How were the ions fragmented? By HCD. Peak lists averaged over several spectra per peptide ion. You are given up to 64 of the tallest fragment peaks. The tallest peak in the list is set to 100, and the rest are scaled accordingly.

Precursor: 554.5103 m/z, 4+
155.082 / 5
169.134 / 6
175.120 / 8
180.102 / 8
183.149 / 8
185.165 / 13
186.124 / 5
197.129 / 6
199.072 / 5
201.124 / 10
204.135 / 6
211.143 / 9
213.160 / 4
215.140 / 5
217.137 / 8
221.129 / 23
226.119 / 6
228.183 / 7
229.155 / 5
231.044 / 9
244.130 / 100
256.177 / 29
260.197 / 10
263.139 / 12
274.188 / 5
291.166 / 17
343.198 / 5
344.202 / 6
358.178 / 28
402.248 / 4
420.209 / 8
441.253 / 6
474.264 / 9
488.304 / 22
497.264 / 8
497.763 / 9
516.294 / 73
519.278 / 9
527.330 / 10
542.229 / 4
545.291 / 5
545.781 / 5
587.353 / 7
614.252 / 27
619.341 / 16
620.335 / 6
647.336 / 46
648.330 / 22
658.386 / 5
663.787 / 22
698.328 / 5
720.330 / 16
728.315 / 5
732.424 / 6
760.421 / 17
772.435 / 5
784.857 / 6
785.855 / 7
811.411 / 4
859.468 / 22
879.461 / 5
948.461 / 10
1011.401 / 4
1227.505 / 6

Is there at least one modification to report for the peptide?
Yes: glutathionylation on C8.

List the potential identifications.
RVPYMLVC(gsh)GDKEVESGK
Probability: 99%
Close rivals: -

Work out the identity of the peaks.
186.124 [y2-H2O+]; 204.135 [y2+]; 228.183 [a2+]; 256.177 [b2+]; 291.166 [y3+]; 344.202 [int. MLV]; 420.209 [y4+]; 488.304 [a4+]; 516.294 [b4+]; 519.278 [y5+]; 619.341 [a5+]; 620.335 [a5+ isotope]; 647.336 [b5+]; 648.330 [y6+]; 728.315 [y11++]; 732.424 [a6+]; 760.421 [b6+]; 784.857 [y12++]; 948.461 [y9+]

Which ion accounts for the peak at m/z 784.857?
The annotation at m/z 784.857 is y12++, which stands for the last 12 residues (LVCGDKEVESGK), charge 2+.